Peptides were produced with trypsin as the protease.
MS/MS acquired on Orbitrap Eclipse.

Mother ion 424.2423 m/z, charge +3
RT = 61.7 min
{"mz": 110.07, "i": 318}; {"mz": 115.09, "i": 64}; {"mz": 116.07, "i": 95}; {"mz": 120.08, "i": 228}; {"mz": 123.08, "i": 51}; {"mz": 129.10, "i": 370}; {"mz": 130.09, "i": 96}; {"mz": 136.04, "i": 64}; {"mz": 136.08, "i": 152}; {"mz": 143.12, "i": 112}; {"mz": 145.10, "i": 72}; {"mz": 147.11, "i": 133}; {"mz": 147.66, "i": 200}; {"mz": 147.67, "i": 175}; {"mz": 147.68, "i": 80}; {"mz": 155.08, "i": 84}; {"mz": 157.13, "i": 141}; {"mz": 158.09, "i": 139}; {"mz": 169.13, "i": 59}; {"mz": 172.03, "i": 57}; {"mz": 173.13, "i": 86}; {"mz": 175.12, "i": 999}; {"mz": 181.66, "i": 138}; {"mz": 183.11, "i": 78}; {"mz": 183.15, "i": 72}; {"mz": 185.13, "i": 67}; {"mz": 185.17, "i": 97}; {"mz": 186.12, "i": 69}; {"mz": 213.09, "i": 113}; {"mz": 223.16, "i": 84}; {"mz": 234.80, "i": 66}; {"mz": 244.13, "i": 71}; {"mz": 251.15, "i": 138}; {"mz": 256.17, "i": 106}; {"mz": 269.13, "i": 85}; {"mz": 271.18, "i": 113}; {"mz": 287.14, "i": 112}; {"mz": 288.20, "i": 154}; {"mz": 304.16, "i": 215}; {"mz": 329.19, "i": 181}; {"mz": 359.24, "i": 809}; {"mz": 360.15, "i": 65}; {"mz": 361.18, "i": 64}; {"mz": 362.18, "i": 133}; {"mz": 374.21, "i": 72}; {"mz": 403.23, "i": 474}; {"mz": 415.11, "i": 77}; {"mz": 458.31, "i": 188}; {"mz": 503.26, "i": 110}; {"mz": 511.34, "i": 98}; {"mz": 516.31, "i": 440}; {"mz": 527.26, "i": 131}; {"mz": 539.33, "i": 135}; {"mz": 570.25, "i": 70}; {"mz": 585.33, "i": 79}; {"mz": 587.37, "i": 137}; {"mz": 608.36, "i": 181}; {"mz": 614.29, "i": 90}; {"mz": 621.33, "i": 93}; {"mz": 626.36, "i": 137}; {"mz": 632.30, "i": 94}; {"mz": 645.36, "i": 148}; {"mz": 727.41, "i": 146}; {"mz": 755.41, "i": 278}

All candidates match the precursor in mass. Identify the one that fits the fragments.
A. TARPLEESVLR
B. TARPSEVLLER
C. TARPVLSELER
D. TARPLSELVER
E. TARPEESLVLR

The peptide is TARPLSELVER (D).

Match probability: 0.99
Ion assignments: 145.10 -> a2, 155.08 -> b2-H2O, 158.09 -> y1-NH3, 175.12 -> y1, 287.14 -> y2-NH3, 304.16 -> y2, 329.19 -> b3, 403.23 -> y3, 511.34 -> a5, 516.31 -> y4, 539.33 -> b5, 585.33 -> y10(2+), 608.36 -> b6-H2O, 626.36 -> b6, 645.36 -> y5, 727.41 -> a7, 755.41 -> b7